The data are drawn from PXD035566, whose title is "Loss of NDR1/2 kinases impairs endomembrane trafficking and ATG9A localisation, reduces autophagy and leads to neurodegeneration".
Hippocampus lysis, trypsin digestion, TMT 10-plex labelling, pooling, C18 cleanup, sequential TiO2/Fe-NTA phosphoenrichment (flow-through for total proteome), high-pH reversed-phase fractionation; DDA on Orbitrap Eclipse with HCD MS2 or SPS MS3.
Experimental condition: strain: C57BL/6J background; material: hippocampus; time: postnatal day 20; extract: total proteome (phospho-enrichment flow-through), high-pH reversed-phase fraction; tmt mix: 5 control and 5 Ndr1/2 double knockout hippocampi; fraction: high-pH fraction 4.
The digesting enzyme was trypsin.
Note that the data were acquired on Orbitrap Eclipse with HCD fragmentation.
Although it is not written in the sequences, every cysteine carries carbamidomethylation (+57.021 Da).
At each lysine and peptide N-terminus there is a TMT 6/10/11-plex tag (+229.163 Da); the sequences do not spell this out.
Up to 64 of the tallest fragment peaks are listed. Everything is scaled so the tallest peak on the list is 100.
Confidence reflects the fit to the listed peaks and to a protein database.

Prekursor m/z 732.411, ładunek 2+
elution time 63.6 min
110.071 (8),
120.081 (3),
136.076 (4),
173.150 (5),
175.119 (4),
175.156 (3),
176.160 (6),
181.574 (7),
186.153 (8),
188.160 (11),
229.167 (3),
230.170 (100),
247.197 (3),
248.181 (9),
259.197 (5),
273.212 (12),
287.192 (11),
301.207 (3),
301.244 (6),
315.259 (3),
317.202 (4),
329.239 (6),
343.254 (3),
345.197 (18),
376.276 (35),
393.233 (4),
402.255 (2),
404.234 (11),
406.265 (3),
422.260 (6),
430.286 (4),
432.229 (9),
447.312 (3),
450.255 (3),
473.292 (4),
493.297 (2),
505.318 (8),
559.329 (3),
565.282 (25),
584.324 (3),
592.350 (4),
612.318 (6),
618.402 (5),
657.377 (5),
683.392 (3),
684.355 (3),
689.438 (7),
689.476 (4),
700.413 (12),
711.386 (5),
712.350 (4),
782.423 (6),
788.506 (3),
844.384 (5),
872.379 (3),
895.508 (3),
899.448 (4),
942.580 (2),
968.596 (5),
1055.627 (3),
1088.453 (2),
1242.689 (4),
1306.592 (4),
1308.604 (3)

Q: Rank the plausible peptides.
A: DSPM[Oxidation]VALEK
Probability: 99%

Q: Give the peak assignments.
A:
230.170	whole tag
317.202	a1
345.197	b1
376.276	y1
404.234	a2
432.229	b2
505.318	y2
612.318	b4-CH4SO
618.402	y3
689.438	y4
700.413	prec-CH4SO^2
711.386	b5-CH4SO
782.423	b6-CH4SO
788.506	y5
895.508	b7-CH4SO
968.596	y7-CH4SO
1055.627	y8-CH4SO